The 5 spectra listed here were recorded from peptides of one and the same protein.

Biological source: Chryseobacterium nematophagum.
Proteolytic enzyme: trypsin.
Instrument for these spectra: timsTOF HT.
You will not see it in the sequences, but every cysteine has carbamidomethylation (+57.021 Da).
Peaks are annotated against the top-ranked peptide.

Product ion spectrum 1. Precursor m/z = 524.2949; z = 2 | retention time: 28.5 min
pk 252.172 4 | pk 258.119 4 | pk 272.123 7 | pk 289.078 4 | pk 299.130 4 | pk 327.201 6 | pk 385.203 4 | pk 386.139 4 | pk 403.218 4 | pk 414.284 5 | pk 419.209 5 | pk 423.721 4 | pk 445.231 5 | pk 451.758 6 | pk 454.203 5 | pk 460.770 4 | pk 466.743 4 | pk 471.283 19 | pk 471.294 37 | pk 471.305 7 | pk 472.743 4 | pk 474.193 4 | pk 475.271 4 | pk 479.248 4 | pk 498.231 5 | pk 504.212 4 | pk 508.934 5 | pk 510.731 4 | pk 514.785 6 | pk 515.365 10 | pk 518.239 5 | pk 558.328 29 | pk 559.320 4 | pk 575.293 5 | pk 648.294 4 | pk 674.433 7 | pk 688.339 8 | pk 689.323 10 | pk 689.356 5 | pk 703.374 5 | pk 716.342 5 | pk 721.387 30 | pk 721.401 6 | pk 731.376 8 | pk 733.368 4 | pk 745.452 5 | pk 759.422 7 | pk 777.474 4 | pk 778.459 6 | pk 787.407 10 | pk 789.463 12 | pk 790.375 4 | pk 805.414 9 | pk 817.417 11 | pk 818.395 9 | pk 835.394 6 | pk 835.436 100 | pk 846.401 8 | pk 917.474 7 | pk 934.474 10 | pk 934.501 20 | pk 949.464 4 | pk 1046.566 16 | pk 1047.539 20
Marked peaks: b3 327.201; y4 471.294; y5 558.328; y6-H2O 703.374; y6 721.387; y7-H2O 817.417; y7-NH3 818.395; y7 835.436; y8-NH3 917.474; y8 934.501
Best candidate: LVNYSPNIK
P(correct): 99%

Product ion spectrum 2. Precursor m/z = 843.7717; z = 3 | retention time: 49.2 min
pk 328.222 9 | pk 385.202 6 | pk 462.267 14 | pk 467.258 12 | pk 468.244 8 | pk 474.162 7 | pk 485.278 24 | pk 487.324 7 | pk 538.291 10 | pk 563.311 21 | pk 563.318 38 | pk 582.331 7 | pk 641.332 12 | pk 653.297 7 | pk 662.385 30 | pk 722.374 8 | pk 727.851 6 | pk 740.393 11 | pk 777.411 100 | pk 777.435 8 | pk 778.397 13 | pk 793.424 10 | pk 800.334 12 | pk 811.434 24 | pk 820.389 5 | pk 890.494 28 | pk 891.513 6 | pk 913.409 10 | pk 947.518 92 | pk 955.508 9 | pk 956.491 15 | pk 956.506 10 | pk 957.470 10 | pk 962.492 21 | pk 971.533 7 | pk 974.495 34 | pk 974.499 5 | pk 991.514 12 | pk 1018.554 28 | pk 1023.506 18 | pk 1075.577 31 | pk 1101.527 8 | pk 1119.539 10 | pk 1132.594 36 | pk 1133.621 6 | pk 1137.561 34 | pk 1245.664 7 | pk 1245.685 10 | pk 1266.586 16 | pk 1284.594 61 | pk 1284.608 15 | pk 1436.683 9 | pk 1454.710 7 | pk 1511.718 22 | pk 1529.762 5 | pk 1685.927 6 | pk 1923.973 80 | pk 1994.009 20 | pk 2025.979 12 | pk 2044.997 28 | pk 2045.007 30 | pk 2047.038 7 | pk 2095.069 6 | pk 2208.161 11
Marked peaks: y4 462.267; b5-H2O 467.258; b5-NH3 468.244; b5 485.278; y11++ 538.291; y5 563.318; b6 582.331; internal-PGTAYY 653.297; y6 662.385; b8-H2O 722.374; b8 740.393; y7 777.411; y15++ 778.397; b9-H2O 793.424; b9 811.434; y8 890.494; y9 947.518; b10-H2O 956.491; b10-NH3 957.470; b10 974.495; y10 1018.554; y11 1075.577; b11-H2O 1119.539; y12 1132.594; b11 1137.561; y13 1245.685; b12-H2O 1266.586; b12 1284.594; b14-H2O 1436.683; b14 1454.710; b15 1511.718; y20 2044.997
Best candidate: LGVTNPGTAYYM[Oxidation]LGGAGLDVTSVTR
P(correct): 90%

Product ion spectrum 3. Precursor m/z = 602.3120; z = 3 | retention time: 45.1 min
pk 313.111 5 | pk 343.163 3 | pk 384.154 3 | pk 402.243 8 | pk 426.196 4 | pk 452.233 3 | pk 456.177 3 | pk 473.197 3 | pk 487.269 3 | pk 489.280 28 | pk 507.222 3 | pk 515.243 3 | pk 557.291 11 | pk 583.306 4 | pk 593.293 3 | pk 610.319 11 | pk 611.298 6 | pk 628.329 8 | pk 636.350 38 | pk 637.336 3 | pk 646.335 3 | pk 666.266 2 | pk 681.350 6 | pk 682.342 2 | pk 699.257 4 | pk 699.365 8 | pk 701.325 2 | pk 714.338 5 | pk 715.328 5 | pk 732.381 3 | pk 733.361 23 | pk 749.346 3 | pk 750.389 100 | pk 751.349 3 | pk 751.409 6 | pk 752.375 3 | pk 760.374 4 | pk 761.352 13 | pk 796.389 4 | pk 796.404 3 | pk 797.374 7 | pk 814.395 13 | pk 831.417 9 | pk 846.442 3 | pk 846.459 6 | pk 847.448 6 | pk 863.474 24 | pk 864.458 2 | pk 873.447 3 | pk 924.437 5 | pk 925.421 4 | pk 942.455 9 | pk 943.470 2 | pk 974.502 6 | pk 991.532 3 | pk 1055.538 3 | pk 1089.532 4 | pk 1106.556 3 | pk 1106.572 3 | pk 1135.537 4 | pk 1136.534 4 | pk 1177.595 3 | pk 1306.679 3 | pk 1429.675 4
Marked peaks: internal-LDN 343.163; y3 402.243; y8-H2O++ 487.269; y4 489.280; b5 557.291; b6-H2O 610.319; b6-NH3 611.298; b6 628.329; y5 636.350; b7-H2O 681.350; b7-NH3 682.342; b7 699.365; y6-H2O 732.381; y6-NH3 733.361; y6 750.389; b8-H2O 796.389; b8-NH3 797.374; b8 814.395; y7-NH3 846.442; y7 863.474; b9-H2O 924.437; b9-NH3 925.421; b9 942.455; y8-NH3 974.502; y8 991.532; b10 1055.538; y9-NH3 1089.532; y9 1106.556; y10 1177.595
Best candidate: LLDNTAADQLNFSNLR
P(correct): 99%

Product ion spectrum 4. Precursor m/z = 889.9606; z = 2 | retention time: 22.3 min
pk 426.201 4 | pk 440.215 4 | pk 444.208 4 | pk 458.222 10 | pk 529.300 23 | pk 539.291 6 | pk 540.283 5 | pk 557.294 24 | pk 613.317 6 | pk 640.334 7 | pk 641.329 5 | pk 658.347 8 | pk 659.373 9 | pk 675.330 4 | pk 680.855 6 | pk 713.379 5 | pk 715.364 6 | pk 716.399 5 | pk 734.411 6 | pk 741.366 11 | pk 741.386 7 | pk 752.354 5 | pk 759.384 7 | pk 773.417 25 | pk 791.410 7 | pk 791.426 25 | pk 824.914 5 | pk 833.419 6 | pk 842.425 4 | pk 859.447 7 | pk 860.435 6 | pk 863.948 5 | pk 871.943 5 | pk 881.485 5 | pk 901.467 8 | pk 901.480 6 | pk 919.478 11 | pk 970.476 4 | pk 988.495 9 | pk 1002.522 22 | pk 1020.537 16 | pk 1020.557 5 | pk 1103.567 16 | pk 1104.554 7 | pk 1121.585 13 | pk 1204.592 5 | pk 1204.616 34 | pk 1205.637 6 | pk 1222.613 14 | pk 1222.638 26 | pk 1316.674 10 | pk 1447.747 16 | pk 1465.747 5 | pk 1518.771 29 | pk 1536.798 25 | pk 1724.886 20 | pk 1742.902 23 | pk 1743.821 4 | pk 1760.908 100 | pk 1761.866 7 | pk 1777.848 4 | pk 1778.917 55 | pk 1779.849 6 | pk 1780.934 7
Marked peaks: b5-H2O 440.215; b5 458.222; a6 529.300; b6-H2O 539.291; b6 557.294; b7-H2O 640.334; b7 658.347; y7-H2O 659.373; y15-H2O++ 680.855; y8-H2O 716.399; y8 734.411; b8-H2O 741.386; b8 759.384; y9-H2O 773.417; y9 791.426; y18-NH3++ 824.914; y18++ 833.419; b9-H2O 842.425; b9 860.435; y10-H2O 901.480; y10 919.478; b10-H2O 970.476; b10 988.495; y11-H2O 1002.522; y11 1020.537; y12-H2O 1103.567; y12-NH3 1104.554; y12 1121.585; y13-H2O 1204.616; y13 1222.638; y16-H2O 1447.747; y16 1465.747; y17-H2O 1518.771; y17 1536.798; p 1778.917
Best candidate: LEASGVTTTQGGTGSTAIK
P(correct): 99%

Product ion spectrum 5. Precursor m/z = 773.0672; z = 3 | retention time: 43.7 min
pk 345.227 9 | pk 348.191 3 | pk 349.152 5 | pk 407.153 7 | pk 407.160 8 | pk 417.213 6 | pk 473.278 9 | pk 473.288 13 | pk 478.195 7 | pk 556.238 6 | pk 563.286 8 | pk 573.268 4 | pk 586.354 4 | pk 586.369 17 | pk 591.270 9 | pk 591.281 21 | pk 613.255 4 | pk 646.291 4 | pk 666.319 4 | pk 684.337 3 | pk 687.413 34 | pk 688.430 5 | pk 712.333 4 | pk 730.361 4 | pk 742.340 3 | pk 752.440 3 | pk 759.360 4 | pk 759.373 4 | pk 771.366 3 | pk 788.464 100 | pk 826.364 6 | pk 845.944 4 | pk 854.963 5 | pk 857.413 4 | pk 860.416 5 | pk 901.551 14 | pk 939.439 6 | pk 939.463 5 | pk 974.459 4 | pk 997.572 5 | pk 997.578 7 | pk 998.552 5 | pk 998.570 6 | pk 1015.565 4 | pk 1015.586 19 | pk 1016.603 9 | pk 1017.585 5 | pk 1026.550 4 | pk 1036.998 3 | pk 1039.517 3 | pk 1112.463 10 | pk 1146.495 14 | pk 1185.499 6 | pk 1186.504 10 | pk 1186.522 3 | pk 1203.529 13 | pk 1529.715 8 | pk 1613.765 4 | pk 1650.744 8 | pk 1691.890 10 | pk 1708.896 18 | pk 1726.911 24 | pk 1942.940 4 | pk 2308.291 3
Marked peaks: y3 345.227; b3 348.191; internal-AYN 349.152; internal-YNE 407.160; y4 473.278; internal-AYNE 478.195; internal-PATNGD 556.238; a5 563.286; b5-H2O 573.268; y11++ 586.354; y5 586.369; b5 591.281; y6 687.413; b7-NH3 742.340; b7 759.373; y7 788.464; y17-H2O++ 854.963; b8 860.416; y8 901.551; b9 974.459; y9-H2O 997.578; y9-NH3 998.570; y9 1015.586; b11 1146.495; b12-H2O 1185.499; b12-NH3 1186.504; b12 1203.529; b15 1529.715; b16-NH3 1613.765; y17-H2O 1708.896; y17 1726.911
Best candidate: IAYNEPATNGDGVNLTTIQGIR
P(correct): 99%

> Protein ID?
T9SS C-terminal target domain-containing protein (D1632_04700, A0A3M7LCL1).

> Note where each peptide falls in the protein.
LGVTNPGTAYYMLGGAGLDVTSVTR (196-220), IAYNEPATNGDGVNLTTIQGIR (300-321), LEASGVTTTQGGTGSTAIK (322-340), LLDNTAADQLNFSNLR (368-383), LVNYSPNIK (495-503).

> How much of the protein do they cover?
Of 653 residues, they cover 91 (14%).